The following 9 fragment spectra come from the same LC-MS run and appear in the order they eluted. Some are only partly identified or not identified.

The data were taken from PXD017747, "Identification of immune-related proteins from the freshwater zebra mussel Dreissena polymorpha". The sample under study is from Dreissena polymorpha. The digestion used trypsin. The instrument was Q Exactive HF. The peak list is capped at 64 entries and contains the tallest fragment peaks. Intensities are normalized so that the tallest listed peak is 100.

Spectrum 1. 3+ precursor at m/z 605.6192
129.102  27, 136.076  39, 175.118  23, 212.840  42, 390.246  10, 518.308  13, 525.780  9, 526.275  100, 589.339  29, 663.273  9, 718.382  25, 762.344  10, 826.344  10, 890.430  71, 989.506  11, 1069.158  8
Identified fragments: nothing assigned
Candidate: no peptide assigned
Measured neutral mass: 1813.836 Da

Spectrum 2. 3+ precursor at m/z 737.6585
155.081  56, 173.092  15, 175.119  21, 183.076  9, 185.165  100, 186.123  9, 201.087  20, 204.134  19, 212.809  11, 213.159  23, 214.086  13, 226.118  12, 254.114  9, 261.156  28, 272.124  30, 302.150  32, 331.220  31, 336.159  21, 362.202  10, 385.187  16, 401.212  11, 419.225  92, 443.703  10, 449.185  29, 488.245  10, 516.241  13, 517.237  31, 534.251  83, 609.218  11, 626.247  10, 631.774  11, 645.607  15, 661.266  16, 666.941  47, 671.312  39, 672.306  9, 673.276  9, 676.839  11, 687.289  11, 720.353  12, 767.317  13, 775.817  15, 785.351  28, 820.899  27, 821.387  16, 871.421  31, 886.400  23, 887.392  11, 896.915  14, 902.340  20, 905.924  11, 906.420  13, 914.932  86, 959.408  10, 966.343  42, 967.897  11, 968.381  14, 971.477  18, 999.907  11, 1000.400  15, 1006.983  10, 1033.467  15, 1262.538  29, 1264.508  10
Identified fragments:
  155.081 int PG
  173.092 y(4)-NH3^2
  185.165 a(2)
  186.123 y(2)-H2O
  204.134 y(2)
  213.159 b(2)
  261.156 y(3)
  302.150 int PGF
  336.159 y(7)^2
  362.202 y(4)
  401.212 y(5)-H2O
  419.225 y(5)
  443.703 y(9)^2
  449.185 int PGFM[Oxidation]
  516.241 y(6)-H2O
  517.237 y(10)^2
  534.251 y(6)
  609.218 int PGFM[Oxidation]C[Carbamidomethyl]
  631.774 y(13)^2
  666.941 y(19)^3
  671.312 y(7)
  687.289 y(14)-NH3^2
  775.817 y(15)^2
  785.351 y(8)
  886.400 y(9)
  999.907 y(19)^2
  1000.400 y(19)^2 isotope
  1033.467 y(10)
  1262.538 y(13)
Candidate: VIPGFM[Oxidation]C[Carbamidomethyl]QGGDFTNHN[Deamidated]GTGGK (medium); alternatively VIP[Oxidation]GFMC[Carbamidomethyl]QGGDFTNHN[Deamidated]GTGGK (very low)
These differ only in where the modification sits.
Measured neutral mass: 2209.954 Da

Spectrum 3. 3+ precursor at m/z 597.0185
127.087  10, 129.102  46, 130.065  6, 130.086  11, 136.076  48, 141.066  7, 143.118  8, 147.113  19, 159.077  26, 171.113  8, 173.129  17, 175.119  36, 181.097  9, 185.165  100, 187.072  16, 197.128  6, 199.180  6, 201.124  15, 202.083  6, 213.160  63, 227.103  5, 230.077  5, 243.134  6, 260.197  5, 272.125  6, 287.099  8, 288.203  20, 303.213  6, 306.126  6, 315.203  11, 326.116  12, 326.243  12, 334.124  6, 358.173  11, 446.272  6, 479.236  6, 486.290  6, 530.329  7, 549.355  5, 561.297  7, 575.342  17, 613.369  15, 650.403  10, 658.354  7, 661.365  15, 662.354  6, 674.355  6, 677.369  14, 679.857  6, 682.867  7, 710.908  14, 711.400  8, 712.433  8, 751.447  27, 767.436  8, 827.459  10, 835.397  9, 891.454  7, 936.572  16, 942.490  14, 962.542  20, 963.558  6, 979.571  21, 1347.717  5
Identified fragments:
  175.119 y(1)
  185.165 a(2)
  213.160 b(2)
  230.077 int GDG
  272.125 int VGD
  287.099 int GDGG
  303.213 y(2)
  326.243 b(3)
  549.355 y(4)
  650.403 y(5)
  674.355 y(13)-NH3^2
  682.867 y(13)^2
  711.400 b(8)
  751.447 y(6)
  962.542 y(8)-NH3
  979.571 y(8)
  1347.717 y(13)-NH3
Candidate: LVLVGDGGVGK[Carbamyl]TTFVKR (medium)
Measured neutral mass: 1788.034 Da

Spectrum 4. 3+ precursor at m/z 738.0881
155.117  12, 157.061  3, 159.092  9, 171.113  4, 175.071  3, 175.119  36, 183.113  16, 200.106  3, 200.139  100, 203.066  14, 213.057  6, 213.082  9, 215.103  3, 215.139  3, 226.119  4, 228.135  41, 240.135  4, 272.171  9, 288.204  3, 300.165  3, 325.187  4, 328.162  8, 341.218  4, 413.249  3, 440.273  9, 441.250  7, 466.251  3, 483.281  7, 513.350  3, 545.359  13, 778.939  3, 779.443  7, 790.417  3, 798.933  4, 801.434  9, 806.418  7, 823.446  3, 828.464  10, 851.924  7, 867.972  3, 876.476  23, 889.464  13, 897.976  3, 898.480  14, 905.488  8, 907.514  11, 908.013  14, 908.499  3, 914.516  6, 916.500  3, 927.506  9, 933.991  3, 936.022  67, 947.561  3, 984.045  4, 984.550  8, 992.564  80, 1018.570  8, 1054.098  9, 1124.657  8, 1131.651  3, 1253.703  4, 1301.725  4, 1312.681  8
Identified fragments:
  171.113 int LG
  175.119 y(1)
  200.139 a(2)
  228.135 b(2)
  272.171 y(2)
  341.218 b(3)
  513.350 y(4)
  778.939 y(12)^2
  779.443 y(12)^2 isotope
  801.434 y(6)
  828.464 y(13)^2
  905.488 b(16)-NH3^2
  907.514 y(15)^2
  908.013 y(15)^2 isotope
  914.516 y(7)
  927.506 y(16)-NH3^2
  936.022 y(16)^2
  984.045 y(17)-NH3^2
  984.550 y(17)-NH3^2 isotope
  992.564 y(17)^2
  1124.657 y(9)
  1253.703 y(10)
Candidate: NILGGTVFREPIIC[Carbamidomethyl]QKIPR isolated at M+1 (high)
Mods: carbamidomethylation on C14 | Formula: C99H167N29O26S | Explained intensity: 61% | Protein match: Isocitrate dehydrogenase [NADP] (DPMN_020982, A0A9D4NM55) | Location: 139-157 | Measured neutral mass: 2211.242 Da (M+1 peak) | Order not fixed by the main ion series: N1-I2, G5-T6, F8-R9, P11-I12, C14-Q15, K16-I17

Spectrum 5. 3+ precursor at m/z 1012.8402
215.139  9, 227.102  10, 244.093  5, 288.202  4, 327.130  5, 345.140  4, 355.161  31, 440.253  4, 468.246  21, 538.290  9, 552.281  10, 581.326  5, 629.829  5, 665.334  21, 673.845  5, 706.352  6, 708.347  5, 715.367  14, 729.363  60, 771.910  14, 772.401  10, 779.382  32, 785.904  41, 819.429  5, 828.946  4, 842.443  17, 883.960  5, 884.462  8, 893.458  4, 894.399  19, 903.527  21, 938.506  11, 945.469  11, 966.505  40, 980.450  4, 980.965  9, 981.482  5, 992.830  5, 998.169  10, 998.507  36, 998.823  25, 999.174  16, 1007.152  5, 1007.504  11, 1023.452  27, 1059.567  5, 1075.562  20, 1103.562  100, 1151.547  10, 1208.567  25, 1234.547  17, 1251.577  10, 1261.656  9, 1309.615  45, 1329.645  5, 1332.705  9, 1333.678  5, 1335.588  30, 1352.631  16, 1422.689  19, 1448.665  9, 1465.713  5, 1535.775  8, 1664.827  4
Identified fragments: nothing assigned
Candidate: unknown
Measured neutral mass: 3035.499 Da

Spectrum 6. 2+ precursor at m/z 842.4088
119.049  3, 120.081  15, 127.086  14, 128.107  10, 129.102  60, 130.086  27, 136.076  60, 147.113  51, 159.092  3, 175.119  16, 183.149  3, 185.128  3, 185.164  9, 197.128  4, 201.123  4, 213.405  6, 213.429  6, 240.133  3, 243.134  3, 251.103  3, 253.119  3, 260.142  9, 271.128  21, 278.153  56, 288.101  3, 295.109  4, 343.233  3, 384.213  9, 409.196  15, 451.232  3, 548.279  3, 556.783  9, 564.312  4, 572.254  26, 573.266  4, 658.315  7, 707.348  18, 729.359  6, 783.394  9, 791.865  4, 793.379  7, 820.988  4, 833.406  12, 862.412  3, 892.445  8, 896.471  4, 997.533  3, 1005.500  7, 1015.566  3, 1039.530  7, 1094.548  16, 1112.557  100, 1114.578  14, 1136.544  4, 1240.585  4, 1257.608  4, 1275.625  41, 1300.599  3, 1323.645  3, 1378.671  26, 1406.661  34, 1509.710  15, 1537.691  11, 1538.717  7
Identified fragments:
  128.107 a(1)
  129.102 y(1)-H2O
  130.086 y(1)-NH3
  136.076 Y immonium
  147.113 y(1)
  185.128 int LA
  243.134 a(2)
  253.119 b(2)-H2O
  260.142 y(2)-H2O
  271.128 b(2)
  278.153 y(2)
  295.109 int YM
  384.213 b(3)
  409.196 y(3)
  556.783 b(10)^2
  572.254 y(4)
  707.348 y(12)^2
  783.394 b(7)
  833.406 precursor-H2O^2
  896.471 b(8)
  997.533 b(9)
  1094.548 b(10)-H2O
  1112.557 b(10)
  1257.608 b(11)-H2O
  1275.625 b(11)
  1300.599 y(11)
  1378.671 a(12)
  1406.661 b(12)
  1509.710 a(13)
  1537.691 b(13)
Candidate: [Acetyl]-LDLAGRDLTDYMMK (medium)
Measured neutral mass: 1682.803 Da

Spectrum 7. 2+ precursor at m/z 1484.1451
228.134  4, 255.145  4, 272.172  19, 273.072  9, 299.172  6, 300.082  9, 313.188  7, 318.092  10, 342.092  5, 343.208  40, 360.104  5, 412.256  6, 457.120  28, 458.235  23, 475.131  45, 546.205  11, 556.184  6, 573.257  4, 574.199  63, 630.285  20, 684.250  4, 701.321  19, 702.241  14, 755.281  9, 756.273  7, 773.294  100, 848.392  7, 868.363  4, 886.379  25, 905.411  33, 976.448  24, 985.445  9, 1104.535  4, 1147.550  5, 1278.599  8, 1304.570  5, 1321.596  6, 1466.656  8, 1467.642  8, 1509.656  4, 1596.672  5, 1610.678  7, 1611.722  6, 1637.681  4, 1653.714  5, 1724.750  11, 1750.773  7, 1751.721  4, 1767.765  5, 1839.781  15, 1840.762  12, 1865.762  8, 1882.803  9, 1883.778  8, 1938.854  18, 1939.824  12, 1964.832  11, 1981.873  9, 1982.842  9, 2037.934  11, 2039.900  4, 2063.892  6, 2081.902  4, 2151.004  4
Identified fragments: nothing assigned
Candidate: no peptide assigned
Measured neutral mass: 2966.276 Da

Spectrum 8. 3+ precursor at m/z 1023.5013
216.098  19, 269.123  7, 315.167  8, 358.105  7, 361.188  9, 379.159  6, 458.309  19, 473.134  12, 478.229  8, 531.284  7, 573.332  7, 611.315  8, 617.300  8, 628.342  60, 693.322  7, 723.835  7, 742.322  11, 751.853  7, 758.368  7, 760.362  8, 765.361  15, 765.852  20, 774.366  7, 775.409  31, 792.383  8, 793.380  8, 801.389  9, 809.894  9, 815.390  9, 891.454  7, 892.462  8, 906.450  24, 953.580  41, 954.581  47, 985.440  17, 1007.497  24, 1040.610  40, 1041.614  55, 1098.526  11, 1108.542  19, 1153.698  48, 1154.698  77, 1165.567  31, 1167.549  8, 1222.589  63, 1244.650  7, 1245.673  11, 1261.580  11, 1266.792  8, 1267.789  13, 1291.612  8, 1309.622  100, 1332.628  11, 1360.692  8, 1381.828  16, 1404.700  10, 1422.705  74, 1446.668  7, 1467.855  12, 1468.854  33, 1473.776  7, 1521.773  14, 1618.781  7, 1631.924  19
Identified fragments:
  216.098 int NT
  315.167 int NTV
  358.105 b(3)
  473.134 b(4)
  531.284 y(5)
  611.315 y(6)-NH3
  628.342 y(6)
  723.835 b(12)^2
  742.322 b(6)
  765.361 b(13)-H2O^2
  765.852 b(13)-NH3^2
  774.366 b(13)^2
  775.409 y(7)
  815.390 b(14)-NH3^2
  906.450 y(8)
  985.440 b(8)
  1007.497 y(9)
  1098.526 b(9)
  1108.542 y(10)
  1165.567 y(11)
  1222.589 y(12)
  1261.580 b(10)
  1291.612 y(13)-H2O
  1309.622 y(13)
  1332.628 b(11)
  1404.700 y(14)-H2O
  1422.705 y(14)
  1446.668 b(12)
  1521.773 y(15)
Candidate: C[Pyro-carbamidomethyl]DVDIRKDLYANTVLSGGTTMFPGIADR (medium)
Measured neutral mass: 3067.482 Da

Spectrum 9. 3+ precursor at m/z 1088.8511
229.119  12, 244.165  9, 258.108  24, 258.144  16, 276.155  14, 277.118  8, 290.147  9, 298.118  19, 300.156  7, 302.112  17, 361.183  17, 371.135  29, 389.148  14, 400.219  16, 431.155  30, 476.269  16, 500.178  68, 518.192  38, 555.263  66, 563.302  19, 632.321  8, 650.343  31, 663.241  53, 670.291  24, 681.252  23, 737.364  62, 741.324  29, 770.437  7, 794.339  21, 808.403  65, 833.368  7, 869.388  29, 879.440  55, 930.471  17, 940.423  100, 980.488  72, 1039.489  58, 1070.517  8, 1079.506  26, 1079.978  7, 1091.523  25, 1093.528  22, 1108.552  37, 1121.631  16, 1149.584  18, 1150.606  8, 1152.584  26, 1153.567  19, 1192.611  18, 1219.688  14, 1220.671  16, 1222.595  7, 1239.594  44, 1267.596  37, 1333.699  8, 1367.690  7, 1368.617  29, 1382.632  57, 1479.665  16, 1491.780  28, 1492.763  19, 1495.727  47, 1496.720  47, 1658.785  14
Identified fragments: nothing assigned
Candidate: none found
Measured neutral mass: 3263.531 Da